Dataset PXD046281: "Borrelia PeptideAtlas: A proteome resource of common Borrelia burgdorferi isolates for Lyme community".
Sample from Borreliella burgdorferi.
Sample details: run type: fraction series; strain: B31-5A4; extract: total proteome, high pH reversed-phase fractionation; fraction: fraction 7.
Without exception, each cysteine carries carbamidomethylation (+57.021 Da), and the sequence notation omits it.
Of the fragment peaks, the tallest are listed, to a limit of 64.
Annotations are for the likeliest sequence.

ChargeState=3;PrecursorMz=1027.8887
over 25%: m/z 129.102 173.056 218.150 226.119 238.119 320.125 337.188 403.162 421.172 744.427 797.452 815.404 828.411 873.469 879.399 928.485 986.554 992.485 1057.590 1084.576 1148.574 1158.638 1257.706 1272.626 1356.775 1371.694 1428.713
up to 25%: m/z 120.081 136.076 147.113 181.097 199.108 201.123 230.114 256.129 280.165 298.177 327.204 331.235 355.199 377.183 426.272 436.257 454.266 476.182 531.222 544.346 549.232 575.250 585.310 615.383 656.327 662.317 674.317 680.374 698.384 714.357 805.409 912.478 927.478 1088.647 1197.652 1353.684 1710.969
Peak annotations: y(1)-H2O at 129.102, y(1) at 147.113, int(PT-H2O) at 181.097, int(PT) at 199.108, y(2)-NH3 at 201.123, y(2) at 218.150, int(GPT-H2O) at 238.119, int(GPT) at 256.129, int(PTV-H2O) at 280.165, int(PTV) at 298.177, int(INV) at 327.204, y(3) at 331.235, int(VGPT) at 355.199, int(INVV) at 426.272, int(DSCL) at 476.182, y(5) at 544.346, y(6) at 615.383, b(6)-H2O at 680.374, b(6) at 698.384, y(7) at 744.427, b(7) at 797.452, y(8) at 873.469, b(8) at 912.478, y(9) at 986.554, y(10) at 1057.590, y(11) at 1158.638, y(12) at 1257.706, b(11) at 1272.626, b(12)-H2O at 1353.684, y(13) at 1356.775, b(12) at 1371.694, b(13) at 1428.713, y(17) at 1710.969
Matches:
* EKNINVVDSCLVGPTVVVTALEEANVIAK, 0.99
Formula: C134H229N35O45S; Intensity explained: 58%; Bonds covered: 18 of 28; Residues the ladder does not order: E1-V6, S9-L11, P14-V16, N25-V26